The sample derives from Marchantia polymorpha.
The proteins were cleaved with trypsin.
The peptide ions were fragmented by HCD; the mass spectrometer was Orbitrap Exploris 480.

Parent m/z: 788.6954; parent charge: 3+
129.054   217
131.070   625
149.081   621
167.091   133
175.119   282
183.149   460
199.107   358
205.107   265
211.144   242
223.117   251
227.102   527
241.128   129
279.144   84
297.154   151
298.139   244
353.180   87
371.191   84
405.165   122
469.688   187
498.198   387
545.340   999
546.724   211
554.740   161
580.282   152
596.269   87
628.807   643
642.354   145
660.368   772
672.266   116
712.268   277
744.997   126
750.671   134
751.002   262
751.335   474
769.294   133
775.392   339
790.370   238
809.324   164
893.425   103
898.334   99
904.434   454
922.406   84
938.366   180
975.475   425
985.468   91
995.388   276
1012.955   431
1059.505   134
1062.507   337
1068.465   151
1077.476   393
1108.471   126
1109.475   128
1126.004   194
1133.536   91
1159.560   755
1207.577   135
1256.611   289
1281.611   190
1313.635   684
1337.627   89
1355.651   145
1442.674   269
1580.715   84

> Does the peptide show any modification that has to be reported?
Yes, the peptide has deamidation on N17.

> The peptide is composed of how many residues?
Number of residues: 22.

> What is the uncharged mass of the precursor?
Neutral mass = 3 × (m/z − 1.00728) = 2363.064 Da.

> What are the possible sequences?
LPEAENMHEGPPSAEDN[Deamidated]GTLVR [almost certain]

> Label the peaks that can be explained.
545.340: y5
660.368: y6
1159.560: y11
1313.635: y13
628.807: y12^2
227.102: int. PE
751.335: y21^3 isotope
183.149: a2
904.434: y8
1012.955: y19^2
975.475: y9
1077.476: y20^2
199.107: int. PE-28
775.392: y7
1062.507: y10
1256.611: y12
175.119: y1
1442.674: y14
751.002: y21^3
298.139: int. PEA
211.144: b2
790.370: y15^2
1126.004: y21^2
554.740: b10^2
580.282: y11^2
1068.465: y20-18^2
642.354: y6-18
1109.475: b10 isotope
1108.471: b10
672.266: int. PEAENM
353.180: int. PPSA
922.406: b8